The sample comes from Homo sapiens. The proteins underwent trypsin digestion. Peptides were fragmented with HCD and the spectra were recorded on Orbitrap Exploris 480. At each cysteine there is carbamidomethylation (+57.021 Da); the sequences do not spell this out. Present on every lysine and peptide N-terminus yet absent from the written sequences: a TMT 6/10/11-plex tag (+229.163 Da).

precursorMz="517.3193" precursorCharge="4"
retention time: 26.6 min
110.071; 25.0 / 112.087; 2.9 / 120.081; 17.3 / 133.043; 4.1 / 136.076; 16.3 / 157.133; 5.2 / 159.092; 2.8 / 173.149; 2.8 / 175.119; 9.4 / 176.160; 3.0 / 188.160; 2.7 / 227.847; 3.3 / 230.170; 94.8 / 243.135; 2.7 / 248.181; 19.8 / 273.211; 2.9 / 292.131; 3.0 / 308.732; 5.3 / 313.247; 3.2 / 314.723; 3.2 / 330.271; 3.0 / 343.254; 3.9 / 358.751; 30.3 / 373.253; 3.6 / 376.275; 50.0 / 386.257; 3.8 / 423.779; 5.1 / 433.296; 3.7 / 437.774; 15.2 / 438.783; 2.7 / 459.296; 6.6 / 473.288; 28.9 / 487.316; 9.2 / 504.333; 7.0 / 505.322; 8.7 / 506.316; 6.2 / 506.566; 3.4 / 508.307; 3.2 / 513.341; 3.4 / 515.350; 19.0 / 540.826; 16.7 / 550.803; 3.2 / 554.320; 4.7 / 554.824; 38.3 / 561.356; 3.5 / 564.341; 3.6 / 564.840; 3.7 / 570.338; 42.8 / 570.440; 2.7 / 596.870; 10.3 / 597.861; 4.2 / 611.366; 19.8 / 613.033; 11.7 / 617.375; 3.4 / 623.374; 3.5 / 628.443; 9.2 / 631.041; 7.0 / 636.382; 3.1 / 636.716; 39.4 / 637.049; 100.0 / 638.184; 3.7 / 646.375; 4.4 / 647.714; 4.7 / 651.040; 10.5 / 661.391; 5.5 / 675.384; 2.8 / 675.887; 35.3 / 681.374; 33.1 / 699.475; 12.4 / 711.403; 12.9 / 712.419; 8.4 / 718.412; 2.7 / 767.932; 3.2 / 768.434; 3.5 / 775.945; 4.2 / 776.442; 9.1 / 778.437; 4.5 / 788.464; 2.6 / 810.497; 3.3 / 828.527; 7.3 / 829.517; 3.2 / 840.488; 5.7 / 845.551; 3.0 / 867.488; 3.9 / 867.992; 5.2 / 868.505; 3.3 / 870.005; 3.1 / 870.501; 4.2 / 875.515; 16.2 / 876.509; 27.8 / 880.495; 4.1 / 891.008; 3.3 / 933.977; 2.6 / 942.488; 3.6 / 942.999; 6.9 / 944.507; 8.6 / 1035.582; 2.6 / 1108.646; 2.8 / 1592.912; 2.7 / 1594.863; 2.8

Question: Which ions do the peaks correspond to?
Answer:
376.275	y1
358.751	y4^2+
845.551	y5
561.356	y7^2+
596.870	y8^2+
661.391	y9^2+
373.253	b3^2+
437.774	b4^2+
473.288	b5^2+
1108.646	b6
554.824	b6^2+
611.366	b7^2+
675.887	b8^2+
711.403	b9^2+
767.932	b10^2+
564.341	b11^3+
515.350	y2-NH3
628.443	y3-NH3
314.723	y3-NH3^2+
699.475	y4-NH3
828.527	y5-NH3
112.087	imm(R-NH3)
136.076	imm(Y)
230.170	tag ion
768.434	b10^2+ isotope

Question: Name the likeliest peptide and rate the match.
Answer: GKTEAYLEAIRK
Estimated probability: 0.99

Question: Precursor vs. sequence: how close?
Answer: The theoretical m/z is 517.3199, which gives an error of -1.1 ppm.

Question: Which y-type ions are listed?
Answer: y1, y4, y5, y7, y8 and y9.